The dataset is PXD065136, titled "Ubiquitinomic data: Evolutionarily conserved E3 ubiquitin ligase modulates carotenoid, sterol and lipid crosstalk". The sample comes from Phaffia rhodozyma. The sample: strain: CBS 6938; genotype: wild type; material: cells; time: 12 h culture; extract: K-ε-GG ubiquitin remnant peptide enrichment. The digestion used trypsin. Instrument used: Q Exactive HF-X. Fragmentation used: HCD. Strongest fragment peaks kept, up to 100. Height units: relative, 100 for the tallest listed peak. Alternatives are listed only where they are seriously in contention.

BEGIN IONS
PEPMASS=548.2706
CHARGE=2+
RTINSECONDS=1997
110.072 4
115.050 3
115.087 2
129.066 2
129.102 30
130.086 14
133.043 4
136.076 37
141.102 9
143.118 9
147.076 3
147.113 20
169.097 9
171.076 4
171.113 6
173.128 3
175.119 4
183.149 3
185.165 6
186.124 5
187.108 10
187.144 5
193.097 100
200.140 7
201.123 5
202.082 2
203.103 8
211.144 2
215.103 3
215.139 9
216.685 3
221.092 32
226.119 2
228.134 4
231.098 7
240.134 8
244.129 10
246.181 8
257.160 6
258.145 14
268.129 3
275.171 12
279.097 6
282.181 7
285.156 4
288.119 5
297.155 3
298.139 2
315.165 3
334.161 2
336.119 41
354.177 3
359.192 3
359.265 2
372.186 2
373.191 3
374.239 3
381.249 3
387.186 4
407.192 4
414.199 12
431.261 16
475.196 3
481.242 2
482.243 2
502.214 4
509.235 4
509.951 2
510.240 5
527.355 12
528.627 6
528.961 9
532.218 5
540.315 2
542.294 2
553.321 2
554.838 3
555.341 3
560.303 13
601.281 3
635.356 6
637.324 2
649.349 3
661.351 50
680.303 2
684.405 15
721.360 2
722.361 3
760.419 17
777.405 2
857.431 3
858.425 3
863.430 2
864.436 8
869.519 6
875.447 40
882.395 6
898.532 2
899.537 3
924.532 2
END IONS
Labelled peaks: y1 = 147.113; y2 = 275.171; y3 = 374.239; y4 = 431.261; y5 = 560.303; y6 = 661.351; y7 = 760.419; y8 = 875.447; b2 = 221.092; b3 = 336.119; y1-H2O = 129.102; y1-NH3 = 130.086; y2-H2O = 257.160; y2-NH3 = 258.145; y5-H2O = 542.294; y8-H2O = 857.431; y8-NH3 = 858.425; a2 = 193.097; int. VT-CO = 173.128; int. DV-CO = 187.108; int. VQ-CO = 200.140; int. VT = 201.123; int. TE-CO = 203.103; int. DV = 215.103; int. VQ = 228.134; int. TE = 231.098; int. YD = 279.097; int. GVQ = 285.156; int. TEG = 288.119; int. VTEG = 387.186; int. EGVQ = 414.199; Y immonium = 136.076
Rank 1: GYDVTEGVQK (near certain)
Molecular formula: C47H74N12O18
Precursor mass error: +2.0 ppm
Matched intensity: 64%
Bond coverage: 8 of 9
Protein: Metallopeptidase (A0A0F7SSB4)
Position in protein: 175-184
Taxon: Phaffia rhodozyma
Precursor neutral mass: 1094.527 Da
Order taken from the database: G1-Y2